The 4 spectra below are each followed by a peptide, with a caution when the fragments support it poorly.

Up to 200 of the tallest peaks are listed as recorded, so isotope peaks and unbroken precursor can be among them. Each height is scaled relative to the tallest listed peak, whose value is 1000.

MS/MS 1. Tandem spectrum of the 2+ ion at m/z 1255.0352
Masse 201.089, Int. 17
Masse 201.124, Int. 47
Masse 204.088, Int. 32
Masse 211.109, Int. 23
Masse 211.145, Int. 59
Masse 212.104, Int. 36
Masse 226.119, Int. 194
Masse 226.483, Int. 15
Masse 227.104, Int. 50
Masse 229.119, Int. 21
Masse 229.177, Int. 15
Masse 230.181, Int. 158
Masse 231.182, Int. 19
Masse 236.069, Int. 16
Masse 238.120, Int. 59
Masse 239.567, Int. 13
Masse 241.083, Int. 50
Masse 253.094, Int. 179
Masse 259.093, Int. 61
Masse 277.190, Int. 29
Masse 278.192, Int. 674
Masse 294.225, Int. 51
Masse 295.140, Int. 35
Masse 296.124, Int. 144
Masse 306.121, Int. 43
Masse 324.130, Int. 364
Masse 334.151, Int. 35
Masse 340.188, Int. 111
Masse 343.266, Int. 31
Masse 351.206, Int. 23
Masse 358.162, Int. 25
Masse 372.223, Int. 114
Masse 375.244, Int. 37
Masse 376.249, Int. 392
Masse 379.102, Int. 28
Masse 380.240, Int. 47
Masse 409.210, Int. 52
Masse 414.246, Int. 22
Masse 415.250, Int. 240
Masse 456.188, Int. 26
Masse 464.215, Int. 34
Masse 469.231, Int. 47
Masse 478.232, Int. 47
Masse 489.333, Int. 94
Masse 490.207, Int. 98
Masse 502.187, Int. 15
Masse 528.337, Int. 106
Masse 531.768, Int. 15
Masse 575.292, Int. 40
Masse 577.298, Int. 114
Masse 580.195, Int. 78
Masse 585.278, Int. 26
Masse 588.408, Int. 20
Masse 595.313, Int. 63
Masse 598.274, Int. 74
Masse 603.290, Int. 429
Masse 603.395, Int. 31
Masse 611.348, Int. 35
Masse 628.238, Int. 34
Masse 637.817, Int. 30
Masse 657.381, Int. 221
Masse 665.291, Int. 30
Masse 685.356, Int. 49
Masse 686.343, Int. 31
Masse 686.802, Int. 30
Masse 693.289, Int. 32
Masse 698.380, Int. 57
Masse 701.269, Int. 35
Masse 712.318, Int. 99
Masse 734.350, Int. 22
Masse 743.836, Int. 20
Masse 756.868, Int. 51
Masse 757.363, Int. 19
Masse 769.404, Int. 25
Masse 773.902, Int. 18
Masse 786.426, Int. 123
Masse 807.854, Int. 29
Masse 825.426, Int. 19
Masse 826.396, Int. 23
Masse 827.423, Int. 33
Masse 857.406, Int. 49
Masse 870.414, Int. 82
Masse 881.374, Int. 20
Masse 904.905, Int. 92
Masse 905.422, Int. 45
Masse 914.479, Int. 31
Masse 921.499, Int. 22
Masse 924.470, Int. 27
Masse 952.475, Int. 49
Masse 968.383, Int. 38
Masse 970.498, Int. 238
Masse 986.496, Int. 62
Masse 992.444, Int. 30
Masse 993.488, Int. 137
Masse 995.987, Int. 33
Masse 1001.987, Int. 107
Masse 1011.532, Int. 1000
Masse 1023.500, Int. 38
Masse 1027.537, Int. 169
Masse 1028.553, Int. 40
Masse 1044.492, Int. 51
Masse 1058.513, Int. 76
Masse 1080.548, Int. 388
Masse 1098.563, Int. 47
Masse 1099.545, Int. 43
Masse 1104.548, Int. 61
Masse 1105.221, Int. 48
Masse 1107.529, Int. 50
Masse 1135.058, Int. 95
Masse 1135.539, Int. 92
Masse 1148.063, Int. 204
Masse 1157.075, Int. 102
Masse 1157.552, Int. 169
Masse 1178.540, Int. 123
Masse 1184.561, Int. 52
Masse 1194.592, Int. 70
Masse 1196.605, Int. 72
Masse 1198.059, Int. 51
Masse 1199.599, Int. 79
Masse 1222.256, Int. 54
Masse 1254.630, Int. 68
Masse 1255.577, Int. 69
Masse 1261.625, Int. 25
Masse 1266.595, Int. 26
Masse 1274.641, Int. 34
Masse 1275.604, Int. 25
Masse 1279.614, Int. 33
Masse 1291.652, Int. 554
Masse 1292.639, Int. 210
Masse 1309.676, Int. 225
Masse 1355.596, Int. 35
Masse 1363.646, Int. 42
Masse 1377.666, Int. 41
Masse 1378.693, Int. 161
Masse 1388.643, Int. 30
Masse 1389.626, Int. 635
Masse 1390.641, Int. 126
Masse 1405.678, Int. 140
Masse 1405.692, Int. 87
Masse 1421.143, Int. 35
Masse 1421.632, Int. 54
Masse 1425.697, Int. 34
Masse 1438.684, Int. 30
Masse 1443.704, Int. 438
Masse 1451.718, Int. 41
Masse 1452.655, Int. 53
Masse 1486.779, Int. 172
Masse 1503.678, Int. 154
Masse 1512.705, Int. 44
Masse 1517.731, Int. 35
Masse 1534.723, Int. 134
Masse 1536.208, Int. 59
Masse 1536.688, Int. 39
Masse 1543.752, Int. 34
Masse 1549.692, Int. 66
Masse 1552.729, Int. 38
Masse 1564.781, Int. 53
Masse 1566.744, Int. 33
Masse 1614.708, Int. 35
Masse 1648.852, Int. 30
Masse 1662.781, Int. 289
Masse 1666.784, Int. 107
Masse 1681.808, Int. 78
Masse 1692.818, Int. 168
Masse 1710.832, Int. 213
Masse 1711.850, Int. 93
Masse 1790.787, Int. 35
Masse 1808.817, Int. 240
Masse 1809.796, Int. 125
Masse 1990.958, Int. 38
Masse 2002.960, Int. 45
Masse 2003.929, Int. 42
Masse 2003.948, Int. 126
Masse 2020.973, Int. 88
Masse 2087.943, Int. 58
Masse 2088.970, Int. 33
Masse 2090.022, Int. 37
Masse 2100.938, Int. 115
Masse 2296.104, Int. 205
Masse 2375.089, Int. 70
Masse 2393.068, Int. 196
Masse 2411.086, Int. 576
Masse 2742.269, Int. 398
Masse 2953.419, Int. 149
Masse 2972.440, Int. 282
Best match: DHAPS(ph)IPTS(ph)PFGDSLESSTELR(+6) 95%
Modifications: phosphorylation on S5, phosphorylation on S9 and a heavy SILAC label on R22; Elemental formula: C94[13C]6H157N27O44P2; Intensity explained: 17%
Marked peaks: 253.094 b2 | 294.225 y2 | 306.121 b3-18 | 324.130 b3 | 490.207 b5-98 | 603.290 b6-98 | 611.348 y5 | 698.380 y6 | 701.269 b6 | 756.868 y14-98^2 | 757.363 y14-98^2 iso1 | 827.423 y7 | 904.905 y16^2 | 968.383 b9-98 | 1027.537 y9 | 1044.492 y19-98^2 | 1199.599 y11 | 1425.697 y13-18 | 1443.704 y13 | 1512.705 y14-98 | 1710.832 y16-98 | 1790.787 y16-18 | 1808.817 y16 | 2087.943 y19-98 | 2296.104 y21-98

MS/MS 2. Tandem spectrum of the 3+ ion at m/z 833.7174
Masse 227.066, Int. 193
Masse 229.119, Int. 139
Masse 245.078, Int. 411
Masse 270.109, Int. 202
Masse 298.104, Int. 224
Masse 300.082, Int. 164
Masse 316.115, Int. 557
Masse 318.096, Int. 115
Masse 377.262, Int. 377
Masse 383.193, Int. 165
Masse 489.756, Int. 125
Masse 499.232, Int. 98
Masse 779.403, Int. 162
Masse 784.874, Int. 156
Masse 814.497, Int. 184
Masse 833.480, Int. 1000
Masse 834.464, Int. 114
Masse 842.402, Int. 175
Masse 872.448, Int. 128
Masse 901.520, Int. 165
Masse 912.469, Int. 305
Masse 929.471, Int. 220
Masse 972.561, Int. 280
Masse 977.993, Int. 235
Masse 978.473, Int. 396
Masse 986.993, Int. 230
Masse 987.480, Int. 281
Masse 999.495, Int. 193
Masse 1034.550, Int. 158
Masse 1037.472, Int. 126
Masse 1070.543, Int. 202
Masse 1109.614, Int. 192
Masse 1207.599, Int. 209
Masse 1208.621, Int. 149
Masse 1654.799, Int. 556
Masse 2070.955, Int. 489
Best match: EDALDDSVSSSSVHASPLASS(ph)PVR(+6) 60%; alternatively EDALDDSVSSSSVHASPLAS(ph)SPVR(+6) 30%
Same sequence; the site is what is uncertain.
Marked peaks under the best match: 227.066 b2-18 | 229.119 internal LD | 245.078 b2 | 298.104 b3-18 | 300.082 internal DDS-18 | 316.115 b3 | 318.096 internal DDS | 377.262 y3 | 814.497 y8-98 | 901.520 y9-98 | 912.469 y8 | 929.471 y19-98^2 | 972.561 y10-98 | 978.473 y19^2 | 986.993 y20-98^2 | 999.495 y9 | 1070.543 y10 | 1109.614 y11-98 | 1207.599 y11 | 1654.799 y16 | 2070.955 y20

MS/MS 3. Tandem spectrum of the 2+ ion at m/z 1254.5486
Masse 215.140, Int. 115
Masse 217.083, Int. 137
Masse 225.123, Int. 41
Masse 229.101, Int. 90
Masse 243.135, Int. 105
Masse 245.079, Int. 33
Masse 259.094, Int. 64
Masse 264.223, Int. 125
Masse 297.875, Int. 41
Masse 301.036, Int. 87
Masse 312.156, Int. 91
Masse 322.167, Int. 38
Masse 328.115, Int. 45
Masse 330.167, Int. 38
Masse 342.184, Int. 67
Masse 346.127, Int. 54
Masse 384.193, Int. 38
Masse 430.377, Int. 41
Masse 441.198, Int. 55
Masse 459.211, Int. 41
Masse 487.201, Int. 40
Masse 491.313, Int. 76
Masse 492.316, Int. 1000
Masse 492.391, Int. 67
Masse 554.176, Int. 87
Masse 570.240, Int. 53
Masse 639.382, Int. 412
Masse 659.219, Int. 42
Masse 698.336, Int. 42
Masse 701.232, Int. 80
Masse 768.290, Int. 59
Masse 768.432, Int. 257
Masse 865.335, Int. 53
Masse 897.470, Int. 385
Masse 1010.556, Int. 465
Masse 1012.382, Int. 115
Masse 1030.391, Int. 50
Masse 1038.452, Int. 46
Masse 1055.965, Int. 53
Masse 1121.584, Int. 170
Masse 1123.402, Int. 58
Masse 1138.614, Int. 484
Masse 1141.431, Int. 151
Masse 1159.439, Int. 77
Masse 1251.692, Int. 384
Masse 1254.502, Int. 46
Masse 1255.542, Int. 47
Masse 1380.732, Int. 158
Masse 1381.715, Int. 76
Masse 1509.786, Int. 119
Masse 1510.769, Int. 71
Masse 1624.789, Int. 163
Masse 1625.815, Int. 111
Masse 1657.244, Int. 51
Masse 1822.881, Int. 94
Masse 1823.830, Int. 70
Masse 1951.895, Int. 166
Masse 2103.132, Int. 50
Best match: ELSEES(ph)EDEELQLEEFPMLK(+4) 99%
Modifications: phosphorylation on S6 and a SILAC label on K20; Elemental formula: C104H159[2H]4N22O45PS; Intensity explained: 72%
Marked peaks: 215.140 a2 | 217.083 internal SE | 225.123 b2-18 | 229.101 internal PM | 243.135 b2 | 245.079 internal ED | 259.094 internal EE | 264.223 y2 | 312.156 b3-18 | 328.115 internal SEE-18 | 330.167 b3 | 342.184 internal PML | 346.127 internal SEE | 441.198 b4-18 | 459.211 b4 | 492.316 y4 | 570.240 b5-18 | 639.382 y5 | 768.432 y6 | 897.470 y7 | 1010.556 y8 | 1030.391 b9-98 | 1121.584 y9-17 | 1138.614 y9 | 1159.439 b10-98 | 1251.692 y10 | 1380.732 y11 | 1509.786 y12 | 1822.881 y15-98

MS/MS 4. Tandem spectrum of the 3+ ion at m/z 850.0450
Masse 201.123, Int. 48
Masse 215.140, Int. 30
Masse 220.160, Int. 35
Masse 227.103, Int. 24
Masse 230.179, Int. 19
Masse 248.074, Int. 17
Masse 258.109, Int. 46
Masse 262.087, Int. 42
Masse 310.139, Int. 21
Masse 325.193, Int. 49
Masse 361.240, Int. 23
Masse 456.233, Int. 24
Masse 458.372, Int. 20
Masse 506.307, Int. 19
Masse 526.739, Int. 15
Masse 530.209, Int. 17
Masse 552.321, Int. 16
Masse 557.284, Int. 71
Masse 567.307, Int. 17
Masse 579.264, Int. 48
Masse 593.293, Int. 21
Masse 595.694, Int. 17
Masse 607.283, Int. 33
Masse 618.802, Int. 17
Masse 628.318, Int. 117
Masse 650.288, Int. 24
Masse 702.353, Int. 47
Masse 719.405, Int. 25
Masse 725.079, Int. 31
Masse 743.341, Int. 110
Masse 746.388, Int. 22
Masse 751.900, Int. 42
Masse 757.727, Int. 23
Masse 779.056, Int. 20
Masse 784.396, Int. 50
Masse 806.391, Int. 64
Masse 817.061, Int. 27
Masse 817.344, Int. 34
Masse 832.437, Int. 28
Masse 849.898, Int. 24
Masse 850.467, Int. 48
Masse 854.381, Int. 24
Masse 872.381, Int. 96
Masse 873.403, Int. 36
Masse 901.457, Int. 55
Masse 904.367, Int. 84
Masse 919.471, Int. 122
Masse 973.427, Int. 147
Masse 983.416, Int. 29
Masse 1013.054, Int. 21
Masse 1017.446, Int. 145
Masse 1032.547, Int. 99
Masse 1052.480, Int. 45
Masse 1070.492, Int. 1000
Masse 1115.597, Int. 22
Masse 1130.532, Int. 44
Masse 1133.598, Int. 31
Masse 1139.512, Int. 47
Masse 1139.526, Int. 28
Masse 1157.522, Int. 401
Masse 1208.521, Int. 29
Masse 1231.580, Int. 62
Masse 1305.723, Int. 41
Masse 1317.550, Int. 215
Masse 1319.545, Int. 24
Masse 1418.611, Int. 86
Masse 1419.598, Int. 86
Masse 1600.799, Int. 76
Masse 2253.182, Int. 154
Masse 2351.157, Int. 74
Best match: SLSK(+4)S(ph)DSDLLTC(cam)SPTEDATMGSR(+6) 45%; alternatively SLS(ph)K(+4)SDSDLLTC(cam)SPTEDATMGSR(+6) 30%; alternatively SLSK(+4)SDS(ph)DLLTC(cam)SPTEDATMGSR(+6) 25%
Same sequence; the site is what is uncertain.
Marked peaks under the best match: 201.123 b2 | 215.140 internal LT | 220.160 internal SK(+4) | 262.087 internal TC(cam) | 325.193 y3 | 456.233 y4 | 526.739 y10-18^2 | 557.284 y5 | 567.307 b11-98^2 | 579.264 y11^2 | 607.283 b11-18^2 | 628.318 y6 | 743.341 y7 | 806.391 b8-98 | 854.381 y8-18 | 872.381 y8 | 904.367 b8 | 919.471 b9-98 | 973.427 y9 | 1017.446 b9 | 1032.547 b10-98 | 1052.480 y10-18 | 1070.492 y10 | 1130.532 b10 | 1133.598 b11-98 | 1139.512 y11-18 | 1157.522 y11 | 1231.580 b11 | 1317.550 y12 | 1418.611 y13

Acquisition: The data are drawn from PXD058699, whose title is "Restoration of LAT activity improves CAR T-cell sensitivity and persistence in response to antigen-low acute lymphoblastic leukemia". Organism of origin: Homo sapiens. Proteins were proteolysed with trypsin. Instrument of acquisition: Q Exactive HF-X. The peak lists were processed by MaxQuant, which moves fragments of known charge to their 1+ m/z.